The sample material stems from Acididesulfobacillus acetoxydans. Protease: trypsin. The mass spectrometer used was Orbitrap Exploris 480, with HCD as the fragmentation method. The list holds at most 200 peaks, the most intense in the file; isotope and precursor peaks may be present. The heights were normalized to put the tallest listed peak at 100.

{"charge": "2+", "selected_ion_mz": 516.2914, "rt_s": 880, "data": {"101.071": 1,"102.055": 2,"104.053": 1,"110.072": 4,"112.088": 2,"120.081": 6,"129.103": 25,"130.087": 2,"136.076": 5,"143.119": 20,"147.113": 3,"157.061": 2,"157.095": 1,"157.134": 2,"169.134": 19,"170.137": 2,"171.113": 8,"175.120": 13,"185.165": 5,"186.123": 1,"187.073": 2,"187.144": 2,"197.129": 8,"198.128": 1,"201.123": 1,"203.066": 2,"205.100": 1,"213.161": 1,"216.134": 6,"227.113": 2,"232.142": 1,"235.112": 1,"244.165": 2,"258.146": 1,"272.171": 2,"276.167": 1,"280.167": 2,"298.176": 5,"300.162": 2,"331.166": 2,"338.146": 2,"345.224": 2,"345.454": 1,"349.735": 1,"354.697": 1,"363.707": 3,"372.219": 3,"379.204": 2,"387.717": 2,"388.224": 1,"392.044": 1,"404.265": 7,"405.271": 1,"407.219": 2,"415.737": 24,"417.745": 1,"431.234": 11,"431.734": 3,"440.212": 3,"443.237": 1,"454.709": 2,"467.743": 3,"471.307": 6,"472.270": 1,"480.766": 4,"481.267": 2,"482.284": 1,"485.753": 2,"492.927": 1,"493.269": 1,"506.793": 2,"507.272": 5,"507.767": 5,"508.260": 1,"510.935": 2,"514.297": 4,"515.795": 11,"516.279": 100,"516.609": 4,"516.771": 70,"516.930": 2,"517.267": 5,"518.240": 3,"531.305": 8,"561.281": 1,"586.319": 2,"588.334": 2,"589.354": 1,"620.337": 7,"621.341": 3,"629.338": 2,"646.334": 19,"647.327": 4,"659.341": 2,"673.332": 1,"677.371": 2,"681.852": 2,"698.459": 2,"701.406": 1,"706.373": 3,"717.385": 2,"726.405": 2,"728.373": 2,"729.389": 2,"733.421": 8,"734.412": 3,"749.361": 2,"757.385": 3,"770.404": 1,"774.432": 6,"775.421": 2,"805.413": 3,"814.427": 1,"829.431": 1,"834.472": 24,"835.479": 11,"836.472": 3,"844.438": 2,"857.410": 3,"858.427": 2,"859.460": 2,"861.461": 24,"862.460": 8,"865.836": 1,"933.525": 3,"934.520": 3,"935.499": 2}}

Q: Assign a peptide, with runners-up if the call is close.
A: {"AVSKDWLGR": "99%"}

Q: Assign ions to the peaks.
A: 861.46 y7, 143.12 a2, 646.33 y5, 175.12 y1, 431.23 y7(2+), 531.31 y4, 171.11 b2, 862.46 y7 isotope, 774.43 y6, 480.77 y8(2+), 431.73 y7(2+) isotope, 387.72 y6(2+), 112.09 Imm-R-17, 844.44 y7-17, 481.27 y8(2+) isotope, 379.20 y6-17(2+), 345.22 y3, 232.14 y2, 258.15 b3

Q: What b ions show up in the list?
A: b2 and b3.

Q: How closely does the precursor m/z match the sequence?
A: The calculated m/z equals 516.2853; accordingly, the error equals +11.9 ppm.

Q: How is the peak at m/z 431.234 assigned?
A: The peak at m/z 431.234 is assigned to y7(2+), which represents the last 7 residues (SKDWLGR), charge 2+.